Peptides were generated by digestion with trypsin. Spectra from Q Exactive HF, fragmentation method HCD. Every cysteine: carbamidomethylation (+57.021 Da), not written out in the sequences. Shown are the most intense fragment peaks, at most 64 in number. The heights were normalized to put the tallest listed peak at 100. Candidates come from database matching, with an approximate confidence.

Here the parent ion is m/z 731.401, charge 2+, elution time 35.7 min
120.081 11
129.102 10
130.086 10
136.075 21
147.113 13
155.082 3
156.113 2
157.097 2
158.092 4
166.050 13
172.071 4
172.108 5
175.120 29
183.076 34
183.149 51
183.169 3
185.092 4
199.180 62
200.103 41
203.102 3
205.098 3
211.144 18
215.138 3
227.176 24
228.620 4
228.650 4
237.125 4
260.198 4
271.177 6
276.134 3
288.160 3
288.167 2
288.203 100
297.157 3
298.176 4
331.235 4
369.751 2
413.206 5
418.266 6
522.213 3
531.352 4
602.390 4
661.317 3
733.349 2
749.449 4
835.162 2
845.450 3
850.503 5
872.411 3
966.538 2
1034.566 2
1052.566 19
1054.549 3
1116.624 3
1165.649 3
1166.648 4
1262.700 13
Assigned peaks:
y1 +K: 147.113
y2 +I: 260.198
y3 +A: 331.235
y4 +S: 418.266
y5 +L: 531.352
y6 +A: 602.390
y7 +F: 749.449
y8 +T: 850.503
y10 +SD: 1052.566
y11 +L: 1165.649
y12 +P: 1262.700
b2 +AQ: 200.103
b3 +P: 297.157
y1-H2O: 129.102
y1-NH3: 130.086
y10-H2O: 1034.566
b2-NH3: 183.076
a2: 172.108
internal PLS: 298.176
internal PLSD: 413.206
internal PLSDTF: 661.317
immonium F: 120.081
y11 isotope: 1166.648
Candidates:
  AQPLSDTFALSAIK 99%
Elemental formula: C66H108N16O21
Theoretical neutral mass: 1460.7875 Da
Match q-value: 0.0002
Measured neutral mass: 1460.787 Da
Residues the ladder does not order: A1-Q2, S5-D6